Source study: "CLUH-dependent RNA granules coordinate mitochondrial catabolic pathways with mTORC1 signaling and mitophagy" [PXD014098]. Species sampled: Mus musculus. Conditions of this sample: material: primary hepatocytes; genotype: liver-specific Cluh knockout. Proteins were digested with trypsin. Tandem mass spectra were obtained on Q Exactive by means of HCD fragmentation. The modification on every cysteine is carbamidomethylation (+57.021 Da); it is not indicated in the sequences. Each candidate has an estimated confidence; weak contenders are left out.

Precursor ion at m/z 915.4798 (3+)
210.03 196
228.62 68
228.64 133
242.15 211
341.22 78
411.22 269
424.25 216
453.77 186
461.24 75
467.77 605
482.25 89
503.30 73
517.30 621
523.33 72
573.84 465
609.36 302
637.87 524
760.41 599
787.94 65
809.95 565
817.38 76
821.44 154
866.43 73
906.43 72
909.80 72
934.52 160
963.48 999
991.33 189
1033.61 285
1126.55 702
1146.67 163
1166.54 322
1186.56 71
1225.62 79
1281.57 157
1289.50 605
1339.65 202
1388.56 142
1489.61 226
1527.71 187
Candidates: {"AATQVRGHIVLAGMNVYPSEFENIK": 0.90}
PTMs: none
Monoisotopic mass: 2743.4116 Da
Share of listed intensity explained: 72%
Protein: Protein disulfide-isomerase A5 (Pdia5, Q921X9)
Location: 193-217
Taxon: Mus musculus
Measured neutral mass: 2743.418 Da
Identified fragments:
210.03 196 none
228.62 68 none
228.64 133 none
242.15 211 int LAG
341.22 78 int VLAG
411.22 269 b(8)(2+)
424.25 216 none
453.77 186 none
461.24 75 none
467.77 605 b(9)(2+)
482.25 89 y(8)(2+)
503.30 73 none
517.30 621 b(10)(2+)
523.33 72 none
573.84 465 b(11)(2+)
609.36 302 b(12)(2+)
637.87 524 b(13)(2+)
760.41 599 b(15)(2+)
787.94 65 none
809.95 565 b(16)(2+)
817.38 76 none
821.44 154 b(8)
866.43 73 y(7)
906.43 72 none
909.80 72 precursor-NH3(3+)
934.52 160 b(9)
963.48 999 y(8)
991.33 189 none
1033.61 285 b(10)
1126.55 702 y(9)
1146.67 163 b(11)
1166.54 322 none
1186.56 71 none
1225.62 79 y(10)
1281.57 157 none
1289.50 605 none
1339.65 202 y(11)
1388.56 142 none
1489.61 226 none
1527.71 187 y(13)